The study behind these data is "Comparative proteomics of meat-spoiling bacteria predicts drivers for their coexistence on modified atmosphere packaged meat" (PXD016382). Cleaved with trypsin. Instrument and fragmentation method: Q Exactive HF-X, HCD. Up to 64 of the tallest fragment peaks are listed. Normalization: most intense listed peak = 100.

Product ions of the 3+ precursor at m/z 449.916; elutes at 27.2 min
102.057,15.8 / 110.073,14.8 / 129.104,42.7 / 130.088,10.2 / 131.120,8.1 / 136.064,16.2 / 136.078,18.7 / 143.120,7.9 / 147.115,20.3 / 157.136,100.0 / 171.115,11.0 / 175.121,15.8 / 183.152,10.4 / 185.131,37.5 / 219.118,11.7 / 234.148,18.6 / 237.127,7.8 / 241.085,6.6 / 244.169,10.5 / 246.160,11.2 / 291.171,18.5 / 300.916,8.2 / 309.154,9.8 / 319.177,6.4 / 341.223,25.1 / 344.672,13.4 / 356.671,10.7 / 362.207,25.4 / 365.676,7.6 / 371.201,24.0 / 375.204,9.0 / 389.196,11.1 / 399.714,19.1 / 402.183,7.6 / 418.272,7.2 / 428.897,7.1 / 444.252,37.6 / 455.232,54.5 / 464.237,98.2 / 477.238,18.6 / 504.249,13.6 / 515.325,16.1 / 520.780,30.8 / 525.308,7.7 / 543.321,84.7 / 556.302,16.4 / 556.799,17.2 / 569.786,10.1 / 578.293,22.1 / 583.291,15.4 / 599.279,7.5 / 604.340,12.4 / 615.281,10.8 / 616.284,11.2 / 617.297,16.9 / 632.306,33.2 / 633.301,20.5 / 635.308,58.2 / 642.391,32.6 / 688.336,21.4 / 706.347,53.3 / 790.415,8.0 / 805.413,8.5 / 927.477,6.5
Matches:
* KTDVVVAGTDAGSK: near certain
Mods: none | Monoisotopic mass: 1346.7042 Da | Protein: DNA ligase (ligA, A0A1D2LXL3) | Position in protein: 628-641 | Precursor neutral mass: 1346.726 Da | Order not shown by the fragments: K1-V4, G8-T9
Peaks accounted for: b5 at 543.321, y7 at 635.308, y8 at 706.347, y1-H2O at 129.104, b4 at 444.252, b6 at 642.391, b11-NH3++ at 520.780, y4 at 362.207, y8-H2O at 688.336, y1 at 147.115, y2 at 234.148, y5 at 477.238, y3 at 291.171, y7-H2O at 617.297, a5 at 515.325, y8-H2O++ at 344.672, y1-NH3 at 130.088, y7-H2O++ at 309.154, y9 at 805.413, b5-H2O at 525.308